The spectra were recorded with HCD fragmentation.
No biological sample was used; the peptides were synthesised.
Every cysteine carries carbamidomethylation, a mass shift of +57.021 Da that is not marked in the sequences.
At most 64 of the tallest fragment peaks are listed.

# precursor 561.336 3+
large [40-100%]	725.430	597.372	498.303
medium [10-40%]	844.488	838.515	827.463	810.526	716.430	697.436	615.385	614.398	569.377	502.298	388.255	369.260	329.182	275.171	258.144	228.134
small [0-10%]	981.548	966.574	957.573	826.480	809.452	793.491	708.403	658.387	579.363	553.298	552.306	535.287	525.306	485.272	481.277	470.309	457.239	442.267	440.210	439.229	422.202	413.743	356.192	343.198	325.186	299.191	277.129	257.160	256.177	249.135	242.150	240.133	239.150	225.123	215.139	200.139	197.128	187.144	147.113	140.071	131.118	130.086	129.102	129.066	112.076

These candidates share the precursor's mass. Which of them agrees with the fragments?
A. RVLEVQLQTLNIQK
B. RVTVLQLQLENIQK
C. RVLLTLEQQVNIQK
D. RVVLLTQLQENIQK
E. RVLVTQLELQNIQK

A

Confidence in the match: 0.99
Assignments:
129.102 → y1-H2O
130.086 → y1-NH3
147.113 → y1
187.144 → int(TL-CO)
197.128 → int(TL-H2O)
200.139 → int(VQ-CO)
215.139 → int(TL)
228.134 → int(VQ)
239.150 → b2-NH3
242.150 → int(QL)
256.177 → b2
257.160 → y2-H2O
258.144 → y2-NH3
275.171 → y2
299.191 → b5(2+)
325.186 → int(LQT-H2O)
329.182 → int(TLN)
343.198 → int(LQT)
356.192 → int(NIQ)
369.260 → b3
388.255 → y3
413.743 → y7-H2O(2+)
442.267 → int(TLNI)
457.239 → int(QTLN)
470.309 → a4
481.277 → b4-NH3
485.272 → y4-NH3
498.303 → b4
502.298 → y4
525.306 → b9-H2O(2+)
569.377 → a5
579.363 → b5-H2O
597.372 → b5
615.385 → y5
697.436 → a6
708.403 → b6-NH3
716.430 → y6
725.430 → b6
826.480 → y7-H2O
827.463 → y7-NH3
838.515 → b7
844.488 → y7
957.573 → y8
966.574 → b8